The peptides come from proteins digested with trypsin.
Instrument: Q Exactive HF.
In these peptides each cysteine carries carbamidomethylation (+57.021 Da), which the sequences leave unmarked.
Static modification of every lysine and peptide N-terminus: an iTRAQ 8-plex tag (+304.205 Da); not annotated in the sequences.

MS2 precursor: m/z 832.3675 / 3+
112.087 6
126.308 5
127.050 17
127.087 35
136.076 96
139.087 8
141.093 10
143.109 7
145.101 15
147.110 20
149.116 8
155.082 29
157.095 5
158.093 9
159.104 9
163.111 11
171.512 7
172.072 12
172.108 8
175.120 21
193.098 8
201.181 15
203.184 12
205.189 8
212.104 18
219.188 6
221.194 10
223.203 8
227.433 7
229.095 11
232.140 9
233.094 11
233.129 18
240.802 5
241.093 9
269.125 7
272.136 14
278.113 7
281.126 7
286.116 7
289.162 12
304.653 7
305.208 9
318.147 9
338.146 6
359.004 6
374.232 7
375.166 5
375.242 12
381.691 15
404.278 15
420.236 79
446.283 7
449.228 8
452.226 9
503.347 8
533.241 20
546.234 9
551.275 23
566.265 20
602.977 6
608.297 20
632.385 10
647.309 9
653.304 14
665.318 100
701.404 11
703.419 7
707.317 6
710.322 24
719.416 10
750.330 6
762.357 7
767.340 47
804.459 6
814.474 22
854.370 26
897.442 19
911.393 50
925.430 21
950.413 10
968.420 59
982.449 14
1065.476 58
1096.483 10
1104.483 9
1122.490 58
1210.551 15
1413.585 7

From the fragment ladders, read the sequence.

The 3+ precursor ion, m/z 832.3675, has neutral mass 2494.081 Da.

From the C-terminus, the y series, with water plus one proton (19.018) as its origin:
y1 175.120: +156.102 = R
y2 232.140: +57.020 = G
y3 289.162: +57.022 = G
y4 452.226: +163.064 = Y
y(n) 566.265: +114.039 = maybe N, or G + G
y(n) 653.304: +87.039 = S
y(n) 710.322: +57.018 = G
y(n) 767.340: +57.018 = G
y(n) 854.370: +87.030 = S
y(n) 911.393: +57.023 = G
y(n) 968.420: +57.027 = G
y(n) 1065.476: +97.056 = P
y(n) 1122.490: +57.014 = G
From the last y ion to the intact peptide (MH+): 1372.60 = a gap that this step does not resolve

Starting from a proton (1.007), the b series reads from the N-terminus:
b1 420.236: +419.229 = maybe D, after taking off the terminal +304.21
b2 551.275: +131.039 = M
b3 608.297: +57.022 = G
b4 665.318: +57.021 = G
b6 925.430: +260.112 = a gap that may be L/I + M(+15.99), or P + Y (this step gives no order)
b7 982.449: +57.019 = G
b(n) 1096.483: +114.034 = maybe N, or G + G

The complement of y 1122.490 lies 277.12 from b 1096.483: a gap that may be N + Y (this step gives no order)

That gives {419.229}MGG{260.112}G{114.034}{277.12}GPGGSGGS{114.039}YGGR; these steps do not settle the rest.

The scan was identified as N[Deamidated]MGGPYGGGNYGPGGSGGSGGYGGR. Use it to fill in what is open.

- [iTRAQ8plex]-N[Deamidated]: calculated 419.232, observed 419.229
- PY: calculated 260.116, observed 260.112
- GG: calculated 114.043, observed 114.034
- NY: calculated 277.106, observed 277.12
- GG: calculated 114.043, observed 114.039
Calculated mass 2494.087 Da; observed 2494.081 Da.

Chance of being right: 99%
Labelled peaks:
665.318 b_4
136.076 imm Y
420.236 b_1
968.420 y_12
1122.490 y_14
1065.476 y_13
911.393 y_11
767.340 y_9
127.087 internal-GP-CO
155.082 internal-GP
854.370 y_10
710.322 y_8
551.275 b_2
925.430 b_6
175.120 y_1
566.265 y_6
608.297 b_3
533.241 y_13 2+
897.442 a_6
212.104 internal-GGP
1210.551 b_10
272.136 y_3-NH3
982.449 b_7
653.304 y_7
172.072 internal-GN
289.162 y_3
229.095 internal-GGN
950.413 y_12-H2O
1096.483 b_9
158.093 y_1-NH3
232.140 y_2
452.226 y_4
647.309 b_4-H2O
1104.483 y_14-H2O
318.147 y_7-H2O 2+
286.116 internal-GGGN
278.113 internal-NY
1413.585 b_12-NH3
269.125 internal-GPGG
112.087 imm R-NH3
750.330 y_9-NH3
375.166 y_9-H2O 2+